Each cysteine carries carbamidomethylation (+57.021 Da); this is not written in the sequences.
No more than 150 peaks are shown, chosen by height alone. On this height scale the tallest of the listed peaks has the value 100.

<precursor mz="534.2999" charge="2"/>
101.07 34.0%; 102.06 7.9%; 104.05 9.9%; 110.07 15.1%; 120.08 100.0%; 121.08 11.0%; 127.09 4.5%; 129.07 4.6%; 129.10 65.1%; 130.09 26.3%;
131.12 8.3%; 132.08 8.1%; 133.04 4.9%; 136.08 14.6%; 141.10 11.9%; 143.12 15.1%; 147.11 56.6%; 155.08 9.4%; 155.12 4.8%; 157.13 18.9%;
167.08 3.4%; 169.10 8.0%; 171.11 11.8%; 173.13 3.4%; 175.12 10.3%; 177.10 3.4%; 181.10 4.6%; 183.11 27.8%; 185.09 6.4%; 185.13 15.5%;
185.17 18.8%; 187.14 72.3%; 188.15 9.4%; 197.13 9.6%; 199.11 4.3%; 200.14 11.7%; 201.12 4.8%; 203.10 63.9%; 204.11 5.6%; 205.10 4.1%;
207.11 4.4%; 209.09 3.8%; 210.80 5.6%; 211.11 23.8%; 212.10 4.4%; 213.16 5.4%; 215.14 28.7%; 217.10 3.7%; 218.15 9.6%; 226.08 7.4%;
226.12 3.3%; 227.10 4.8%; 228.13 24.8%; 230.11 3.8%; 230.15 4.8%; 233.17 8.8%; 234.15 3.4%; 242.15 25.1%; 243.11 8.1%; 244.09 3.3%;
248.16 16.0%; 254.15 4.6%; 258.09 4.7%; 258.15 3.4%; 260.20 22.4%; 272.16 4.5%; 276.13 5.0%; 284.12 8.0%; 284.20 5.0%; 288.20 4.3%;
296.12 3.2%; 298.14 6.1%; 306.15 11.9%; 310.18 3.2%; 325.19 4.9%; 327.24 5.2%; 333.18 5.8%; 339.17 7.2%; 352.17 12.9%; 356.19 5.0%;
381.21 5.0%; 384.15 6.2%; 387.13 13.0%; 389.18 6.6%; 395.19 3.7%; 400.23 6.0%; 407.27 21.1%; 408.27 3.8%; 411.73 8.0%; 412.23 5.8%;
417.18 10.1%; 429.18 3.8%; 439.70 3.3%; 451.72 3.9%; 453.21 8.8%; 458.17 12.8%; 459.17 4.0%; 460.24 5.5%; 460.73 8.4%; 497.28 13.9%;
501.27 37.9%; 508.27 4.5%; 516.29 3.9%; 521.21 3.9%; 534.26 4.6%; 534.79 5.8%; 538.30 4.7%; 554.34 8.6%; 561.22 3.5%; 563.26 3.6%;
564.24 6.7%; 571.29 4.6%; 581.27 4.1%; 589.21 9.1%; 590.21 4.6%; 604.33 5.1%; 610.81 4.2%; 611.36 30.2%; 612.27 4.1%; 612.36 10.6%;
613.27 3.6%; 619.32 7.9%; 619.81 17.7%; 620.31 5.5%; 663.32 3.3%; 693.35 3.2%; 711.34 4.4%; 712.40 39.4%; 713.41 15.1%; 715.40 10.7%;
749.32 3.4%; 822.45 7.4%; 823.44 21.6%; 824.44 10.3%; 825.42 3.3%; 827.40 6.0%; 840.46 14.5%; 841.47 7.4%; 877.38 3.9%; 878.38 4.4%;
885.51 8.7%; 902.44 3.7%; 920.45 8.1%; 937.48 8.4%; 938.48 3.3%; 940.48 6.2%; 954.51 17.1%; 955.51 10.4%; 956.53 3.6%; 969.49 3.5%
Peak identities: 147.11 = y1 +K, 260.20 = y2 +I, 407.27 = y3 +F, 554.34 = y4 +F, 611.36 = y5 +G, 712.40 = y6 +T, 840.46 = y7 +Q, 954.51 = y8 +N, 228.13 = b2 +LN, 356.19 = b3 +Q, 129.10 = y1-H2O, 130.09 = y1-NH3, 822.45 = y7-H2O, 823.44 = y7-NH3, 411.73 = y7-H2O++, 937.48 = y8-NH3, 211.11 = b2-NH3, 339.17 = b3-NH3, 200.14 = a2, 306.15 = internal TGF, 352.17 = internal GFF, 453.21 = internal TGFF, 101.07 = imm. Q, 120.08 = imm. F, 121.08 = imm. F isotope, 408.27 = y3 isotope, 412.23 = y7-H2O++ isotope, 612.36 = y5 isotope, 713.41 = y6 isotope, 824.44 = y7-NH3 isotope, 841.47 = y7 isotope, 938.48 = y8-NH3 isotope, 955.51 = y8 isotope
Sequence: LNQTGFFIK [very high]
Mods: none | Chemical formula: C51H78N12O13 | Theoretical neutral mass: 1066.5811 Da | Precursor mass error: +3.9 ppm | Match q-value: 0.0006 | Order not fixed by the main ion series: none

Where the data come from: The sample originates from Actinia fragacea. Protease for the digest: trypsin. Instrument = Q Exactive HF; fragmentation = HCD.